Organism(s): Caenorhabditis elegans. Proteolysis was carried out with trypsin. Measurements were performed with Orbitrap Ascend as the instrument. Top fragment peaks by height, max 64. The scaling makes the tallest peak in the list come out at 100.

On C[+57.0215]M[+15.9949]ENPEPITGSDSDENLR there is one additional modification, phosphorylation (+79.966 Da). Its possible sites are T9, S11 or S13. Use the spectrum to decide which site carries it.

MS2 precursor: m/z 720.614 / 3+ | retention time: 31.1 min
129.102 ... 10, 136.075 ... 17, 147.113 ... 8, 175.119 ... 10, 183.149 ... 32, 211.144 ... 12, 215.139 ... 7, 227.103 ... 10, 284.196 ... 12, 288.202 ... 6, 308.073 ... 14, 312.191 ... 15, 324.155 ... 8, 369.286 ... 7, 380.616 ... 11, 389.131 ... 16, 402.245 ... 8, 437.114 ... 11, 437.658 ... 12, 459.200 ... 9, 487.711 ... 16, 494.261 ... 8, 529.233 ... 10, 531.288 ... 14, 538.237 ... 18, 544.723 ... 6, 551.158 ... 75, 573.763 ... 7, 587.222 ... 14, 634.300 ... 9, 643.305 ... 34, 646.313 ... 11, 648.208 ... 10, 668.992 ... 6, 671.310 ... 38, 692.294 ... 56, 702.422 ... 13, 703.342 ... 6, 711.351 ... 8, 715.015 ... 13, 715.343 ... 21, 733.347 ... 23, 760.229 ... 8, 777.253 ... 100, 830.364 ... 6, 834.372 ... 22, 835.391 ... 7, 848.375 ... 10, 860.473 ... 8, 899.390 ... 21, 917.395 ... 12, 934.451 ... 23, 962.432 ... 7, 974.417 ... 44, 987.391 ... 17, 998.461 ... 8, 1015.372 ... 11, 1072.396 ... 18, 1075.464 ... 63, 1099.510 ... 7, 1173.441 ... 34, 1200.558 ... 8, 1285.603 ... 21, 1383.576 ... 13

y(8) at 1015.372 and y(9) at 1072.396 will fit S11 but will not fit T9. The observation of y(6) at 733.347 and y(7) at 848.375 is consistent with S11 and inconsistent with S13. Modification site S11, peptide C[+57.0215]M[+15.9949]ENPEPITGS[+79.9663]DSDENLR.

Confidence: good
Peak annotations:
m/z 175.119: y(1)
m/z 183.149: PI-28 internal
m/z 211.144: PI internal
m/z 215.139: IT internal
m/z 227.103: PE internal
m/z 288.202: y(2)
m/z 308.073: b(2)
m/z 312.191: PIT internal
m/z 324.155: PEP internal
m/z 402.245: y(3)
m/z 437.114: b(3)
m/z 459.200: y(8)-98^2
m/z 487.711: y(9)-98^2
m/z 531.288: y(4)
m/z 538.237: y(10)-98^2
m/z 551.158: b(4)
m/z 587.222: y(10)^2
m/z 643.305: y(12)-98^2
m/z 646.313: y(5)
m/z 648.208: b(5)
m/z 692.294: y(12)^2
m/z 715.343: y(6)-18
m/z 733.347: y(6)
m/z 760.229: b(6)-17
m/z 777.253: b(6)
m/z 830.364: y(7)-18
m/z 848.375: y(7)
m/z 917.395: y(8)-98
m/z 974.417: y(9)-98
m/z 987.391: b(8)
m/z 1015.372: y(8)
m/z 1072.396: y(9)
m/z 1075.464: y(10)-98
m/z 1173.441: y(10)
m/z 1285.603: y(12)-98
m/z 1383.576: y(12)